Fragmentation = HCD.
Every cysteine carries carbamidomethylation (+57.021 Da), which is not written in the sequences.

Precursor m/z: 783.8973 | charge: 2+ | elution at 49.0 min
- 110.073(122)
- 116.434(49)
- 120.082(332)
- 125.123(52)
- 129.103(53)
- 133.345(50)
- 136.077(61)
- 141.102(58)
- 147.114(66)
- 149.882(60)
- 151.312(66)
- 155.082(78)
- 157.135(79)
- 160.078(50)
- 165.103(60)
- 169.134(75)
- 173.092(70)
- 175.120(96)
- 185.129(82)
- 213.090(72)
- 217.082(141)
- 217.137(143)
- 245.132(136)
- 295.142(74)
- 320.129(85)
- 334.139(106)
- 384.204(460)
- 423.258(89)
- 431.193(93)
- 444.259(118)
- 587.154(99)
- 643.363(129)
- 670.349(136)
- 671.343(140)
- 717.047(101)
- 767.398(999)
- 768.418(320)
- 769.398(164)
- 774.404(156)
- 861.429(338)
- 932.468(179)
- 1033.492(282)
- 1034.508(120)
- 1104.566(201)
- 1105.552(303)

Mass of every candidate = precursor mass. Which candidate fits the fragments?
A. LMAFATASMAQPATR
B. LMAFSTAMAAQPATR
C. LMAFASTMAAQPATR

A, that is, LMAFATASMAQPATR. b and y ions that find a matching peak: 9 for A, 5 for B and 6 for C.

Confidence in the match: confident
Matched peaks: immonium F = 120.08, y1 = 175.12, a2 = 217.14, b2 = 245.13, y4 = 444.26, y6 = 643.36, y7 = 774.40, y8 = 861.43, y9 = 932.47, y10 = 1033.49, y11 = 1104.57